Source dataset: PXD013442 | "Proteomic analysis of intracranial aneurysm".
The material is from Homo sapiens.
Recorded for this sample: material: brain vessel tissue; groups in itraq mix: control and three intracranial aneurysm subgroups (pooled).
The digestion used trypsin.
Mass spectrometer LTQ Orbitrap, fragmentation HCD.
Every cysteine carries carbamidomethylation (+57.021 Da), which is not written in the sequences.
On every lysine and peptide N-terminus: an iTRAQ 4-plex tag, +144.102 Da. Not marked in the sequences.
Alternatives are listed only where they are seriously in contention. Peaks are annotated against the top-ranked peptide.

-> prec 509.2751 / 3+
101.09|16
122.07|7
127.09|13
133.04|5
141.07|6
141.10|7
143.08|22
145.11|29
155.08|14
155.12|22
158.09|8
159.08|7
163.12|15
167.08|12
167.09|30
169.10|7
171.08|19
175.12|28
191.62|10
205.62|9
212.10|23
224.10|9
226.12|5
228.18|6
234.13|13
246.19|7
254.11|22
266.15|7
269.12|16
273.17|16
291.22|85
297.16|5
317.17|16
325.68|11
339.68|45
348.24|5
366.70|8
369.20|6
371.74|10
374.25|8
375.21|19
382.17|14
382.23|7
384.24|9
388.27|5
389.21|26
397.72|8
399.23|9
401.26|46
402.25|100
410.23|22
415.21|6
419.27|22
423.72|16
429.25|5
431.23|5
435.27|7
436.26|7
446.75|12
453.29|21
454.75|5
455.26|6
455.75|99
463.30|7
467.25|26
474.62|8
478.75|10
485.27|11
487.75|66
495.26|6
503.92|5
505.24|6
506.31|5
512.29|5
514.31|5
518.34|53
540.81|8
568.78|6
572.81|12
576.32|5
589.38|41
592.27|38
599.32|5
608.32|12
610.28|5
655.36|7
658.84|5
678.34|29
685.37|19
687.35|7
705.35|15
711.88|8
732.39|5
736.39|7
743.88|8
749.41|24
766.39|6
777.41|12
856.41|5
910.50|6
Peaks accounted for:
133.04: C(cam) immonium
145.11: tag ion
205.62: b2²⁺
234.13: b3²⁺
269.12: int. GPN
273.17: b1
291.22: y1
339.68: b5²⁺
375.21: y5²⁺
382.23: a2
389.21: b6²⁺
401.26: y2-H2O
402.25: y2-NH3
410.23: b2
419.27: y2
467.25: b3
518.34: y3
589.38: y4
678.34: b5
732.39: y5-NH3
749.41: y5
777.41: b6
Proposed sequence: QHGPNVCAVQK (confidence 0.99)
PTMs: only the fixed ones | Matched intensity: 41% | Backbone bonds with an ion: 9 of 10 | Species: Homo sapiens | Measured neutral mass: 1524.803 Da